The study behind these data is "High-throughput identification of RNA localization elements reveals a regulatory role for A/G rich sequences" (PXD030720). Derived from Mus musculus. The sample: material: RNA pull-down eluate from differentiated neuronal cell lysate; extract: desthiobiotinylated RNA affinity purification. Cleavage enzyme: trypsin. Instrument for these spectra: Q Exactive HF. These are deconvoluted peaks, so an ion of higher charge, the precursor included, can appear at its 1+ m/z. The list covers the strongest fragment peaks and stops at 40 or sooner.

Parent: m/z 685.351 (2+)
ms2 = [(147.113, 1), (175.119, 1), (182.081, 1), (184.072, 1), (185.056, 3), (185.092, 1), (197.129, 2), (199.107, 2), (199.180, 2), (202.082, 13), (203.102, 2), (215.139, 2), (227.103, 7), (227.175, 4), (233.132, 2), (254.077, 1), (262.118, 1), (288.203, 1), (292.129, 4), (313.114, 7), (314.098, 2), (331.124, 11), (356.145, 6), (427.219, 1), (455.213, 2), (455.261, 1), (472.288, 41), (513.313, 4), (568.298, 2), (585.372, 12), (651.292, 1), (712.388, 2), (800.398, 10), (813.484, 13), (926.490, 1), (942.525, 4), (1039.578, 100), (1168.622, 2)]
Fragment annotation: y1 = 147.113, b3-H2O = 184.072, internal LT-H2O = 197.129, internal EP-CO = 199.107, b3 = 202.082, internal LT = 215.139, internal EP = 227.103, b4-H2O = 313.114, b4 = 331.124, y8 = 942.525, y9 = 1039.578, y10 = 1168.622
Candidate: GSGEPQPDLQLTK - 90%
PTMs: none; Explained intensity: 55%; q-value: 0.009; Protein's organism: Mus musculus; Precursor neutral mass: 1368.687 Da; Residues the ladder does not order: G1-G3, Q6-T12